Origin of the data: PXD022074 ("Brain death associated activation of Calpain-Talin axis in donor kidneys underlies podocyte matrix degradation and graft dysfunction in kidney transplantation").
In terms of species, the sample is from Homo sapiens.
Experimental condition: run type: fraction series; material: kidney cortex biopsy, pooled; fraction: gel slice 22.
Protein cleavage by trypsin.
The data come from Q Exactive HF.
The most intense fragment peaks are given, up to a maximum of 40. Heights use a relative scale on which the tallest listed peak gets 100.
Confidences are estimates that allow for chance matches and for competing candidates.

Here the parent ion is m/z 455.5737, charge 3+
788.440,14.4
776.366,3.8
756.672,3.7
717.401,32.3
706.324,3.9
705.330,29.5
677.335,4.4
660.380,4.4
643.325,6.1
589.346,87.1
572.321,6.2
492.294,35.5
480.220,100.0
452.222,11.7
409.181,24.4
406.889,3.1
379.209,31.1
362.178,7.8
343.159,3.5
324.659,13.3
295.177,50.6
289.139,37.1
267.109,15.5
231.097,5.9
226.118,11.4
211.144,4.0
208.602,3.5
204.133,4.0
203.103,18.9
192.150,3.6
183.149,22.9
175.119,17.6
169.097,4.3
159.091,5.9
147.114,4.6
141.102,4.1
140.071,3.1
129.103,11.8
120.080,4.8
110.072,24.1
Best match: HEAAAPAGAPLGFR
Conf.: secure, 99%
Modified residues: none | Chemical formula: C61H93N19O17 | Error: -0.3 ppm | Cleavages seen: 10 of 13 | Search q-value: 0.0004 | Observed mass: 1363.699 Da | Residues whose order the peaks leave open: H1-E2, G12-F13
Identified fragments:
mz,ion
110.072,imm(H)
120.080,imm(F)
141.102,int AP-28
169.097,int AP
175.119,y1
183.149,int PL-28
211.144,int PL
226.118,int PAG
267.109,b2
289.139,b6(2+)
295.177,y5(2+)
324.659,b7(2+)
343.159,int EAAA
362.178,y3-17
379.209,y3
409.181,b4
452.222,a5
480.220,b5
492.294,y4
572.321,y5-17
589.346,y5
660.380,y6
677.335,a8
705.330,b8
717.401,y7
776.366,b9
788.440,y8